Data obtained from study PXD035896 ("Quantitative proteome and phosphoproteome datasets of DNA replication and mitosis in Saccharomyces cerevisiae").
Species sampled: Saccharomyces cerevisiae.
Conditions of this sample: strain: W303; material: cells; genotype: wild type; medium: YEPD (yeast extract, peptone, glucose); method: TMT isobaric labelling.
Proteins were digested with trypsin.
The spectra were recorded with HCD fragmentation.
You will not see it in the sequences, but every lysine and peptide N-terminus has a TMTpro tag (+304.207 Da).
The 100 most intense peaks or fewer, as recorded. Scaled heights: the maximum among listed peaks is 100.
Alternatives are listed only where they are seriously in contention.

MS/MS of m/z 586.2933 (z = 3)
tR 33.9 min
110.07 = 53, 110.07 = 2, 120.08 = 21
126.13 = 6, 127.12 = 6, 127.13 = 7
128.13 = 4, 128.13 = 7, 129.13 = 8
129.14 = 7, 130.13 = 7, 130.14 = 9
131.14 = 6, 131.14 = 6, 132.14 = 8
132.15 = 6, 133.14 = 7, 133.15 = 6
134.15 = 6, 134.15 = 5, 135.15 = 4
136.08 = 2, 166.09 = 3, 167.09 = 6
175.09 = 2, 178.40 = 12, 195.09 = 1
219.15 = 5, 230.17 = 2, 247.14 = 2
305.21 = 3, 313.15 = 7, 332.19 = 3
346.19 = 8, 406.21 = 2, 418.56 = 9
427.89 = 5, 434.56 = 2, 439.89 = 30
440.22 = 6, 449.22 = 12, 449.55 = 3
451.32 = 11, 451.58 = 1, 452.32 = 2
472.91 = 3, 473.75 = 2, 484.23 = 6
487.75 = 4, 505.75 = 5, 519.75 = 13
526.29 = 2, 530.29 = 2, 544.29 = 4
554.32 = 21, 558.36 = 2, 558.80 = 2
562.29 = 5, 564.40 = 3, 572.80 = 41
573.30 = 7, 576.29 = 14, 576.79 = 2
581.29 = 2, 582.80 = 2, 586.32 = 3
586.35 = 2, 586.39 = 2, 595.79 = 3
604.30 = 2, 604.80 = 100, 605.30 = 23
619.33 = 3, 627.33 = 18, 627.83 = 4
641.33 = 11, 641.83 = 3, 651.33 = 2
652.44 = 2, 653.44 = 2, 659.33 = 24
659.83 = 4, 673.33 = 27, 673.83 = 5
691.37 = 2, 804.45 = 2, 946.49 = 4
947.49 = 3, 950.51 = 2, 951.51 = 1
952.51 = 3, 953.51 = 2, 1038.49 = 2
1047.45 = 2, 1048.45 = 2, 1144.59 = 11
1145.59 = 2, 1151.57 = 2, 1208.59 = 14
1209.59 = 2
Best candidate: RDDM[Oxidation]EALGHVFF
Posterior probability: 0.99
Modifications: oxidation on M4
Elemental formula: C72[13C]7H118N18[15N]2O23S
Monoisotopic mass: 1755.8575 Da
Precursor error: +0.3 ppm
Bond coverage: 8 of 11
Protein match: Casein kinase I homolog 1 (YCK1, P23291)
Taxon: Saccharomyces cerevisiae
Precursor neutral mass: 1755.858 Da
Specificity: one end was not made by the enzyme
Fragment assignments: 110.07 H immonium | 120.08 F immonium | 126.13 reporter ion | 127.12 reporter ion | 127.13 reporter ion | 128.13 reporter ion | 128.13 reporter ion | 129.13 reporter ion | 129.14 reporter ion | 130.13 reporter ion | 130.14 reporter ion | 131.14 reporter ion | 131.14 reporter ion | 132.14 reporter ion | 132.15 reporter ion | 133.14 reporter ion | 133.15 reporter ion | 134.15 reporter ion | 134.15 reporter ion | 135.15 reporter ion | 166.09 y1 | 167.09 internal GH-CO | 195.09 internal GH | 219.15 internal VF-CO | 247.14 internal VF | 305.21 tag ion | 313.15 y2 | 346.19 b3 2+ | 484.23 b5 2+ | 519.75 b6 2+ | 576.29 b7 2+ | 576.79 b7 2+ 13C | 595.79 b8-H2O 2+ | 604.80 b8 2+ | 605.30 b8 2+ 13C | 673.33 b9 2+ | 673.83 b9 2+ 13C | 691.37 b3 | 1038.49 b6 | 1144.59 b8-CH4SO | 1145.59 b8-CH4SO 13C | 1151.57 b7 | 1208.59 b8 | 1209.59 b8 13C